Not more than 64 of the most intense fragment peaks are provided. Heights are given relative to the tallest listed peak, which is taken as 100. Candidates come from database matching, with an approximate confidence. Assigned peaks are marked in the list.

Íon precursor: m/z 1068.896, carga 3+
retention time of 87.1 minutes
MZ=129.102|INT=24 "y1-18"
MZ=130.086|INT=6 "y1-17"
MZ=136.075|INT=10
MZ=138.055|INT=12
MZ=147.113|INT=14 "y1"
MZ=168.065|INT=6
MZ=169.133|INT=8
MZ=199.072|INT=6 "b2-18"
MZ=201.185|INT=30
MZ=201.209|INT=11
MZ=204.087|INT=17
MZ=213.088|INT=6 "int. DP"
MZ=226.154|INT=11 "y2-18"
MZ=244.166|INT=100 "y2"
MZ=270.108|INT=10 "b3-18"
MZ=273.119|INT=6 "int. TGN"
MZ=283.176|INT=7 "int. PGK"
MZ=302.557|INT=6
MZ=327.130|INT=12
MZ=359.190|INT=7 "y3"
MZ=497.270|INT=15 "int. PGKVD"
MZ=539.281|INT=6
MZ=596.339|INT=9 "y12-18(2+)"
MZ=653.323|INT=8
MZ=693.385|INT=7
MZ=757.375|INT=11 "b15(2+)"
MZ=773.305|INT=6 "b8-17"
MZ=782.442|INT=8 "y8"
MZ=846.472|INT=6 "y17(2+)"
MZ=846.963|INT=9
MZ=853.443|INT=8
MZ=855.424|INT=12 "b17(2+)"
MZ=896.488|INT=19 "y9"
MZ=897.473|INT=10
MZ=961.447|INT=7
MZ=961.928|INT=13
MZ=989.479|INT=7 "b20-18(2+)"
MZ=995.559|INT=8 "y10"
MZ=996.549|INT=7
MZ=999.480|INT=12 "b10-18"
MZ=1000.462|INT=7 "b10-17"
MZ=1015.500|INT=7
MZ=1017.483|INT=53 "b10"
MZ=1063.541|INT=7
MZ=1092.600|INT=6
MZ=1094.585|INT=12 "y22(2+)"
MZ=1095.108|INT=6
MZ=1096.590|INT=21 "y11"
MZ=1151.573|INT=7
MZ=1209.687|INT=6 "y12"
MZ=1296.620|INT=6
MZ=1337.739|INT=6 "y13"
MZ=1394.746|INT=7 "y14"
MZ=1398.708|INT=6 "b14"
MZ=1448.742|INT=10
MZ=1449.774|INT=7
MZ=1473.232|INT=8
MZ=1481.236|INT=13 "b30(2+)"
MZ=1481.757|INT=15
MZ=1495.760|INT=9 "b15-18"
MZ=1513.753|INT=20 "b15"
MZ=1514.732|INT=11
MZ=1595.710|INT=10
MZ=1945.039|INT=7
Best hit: DTATGNTEKVPGKVDPVTGQITVNGGPVIDPK
Match confidence: fairly confident, 90%
Calculated monoisotopic mass: 3203.6674 Da | Matched intensity: 61% | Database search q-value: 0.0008 | Source protein: Moesin/ezrin/radixin homolog 1 (GEV33_008956, A0A8J6LA58) | Residues: 2291-2322 | Species: Tenebrio molitor

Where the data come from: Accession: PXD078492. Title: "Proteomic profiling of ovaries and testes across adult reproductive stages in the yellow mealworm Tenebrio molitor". organism=Tenebrio molitor. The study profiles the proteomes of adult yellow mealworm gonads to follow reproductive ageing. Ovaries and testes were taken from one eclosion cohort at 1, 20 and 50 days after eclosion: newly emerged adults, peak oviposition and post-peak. Conditions of this sample: material: ovary; time: 1 days post-eclosion. Digestion enzyme: trypsin. Acquisition details: instrument Q Exactive HF, fragmentation HCD.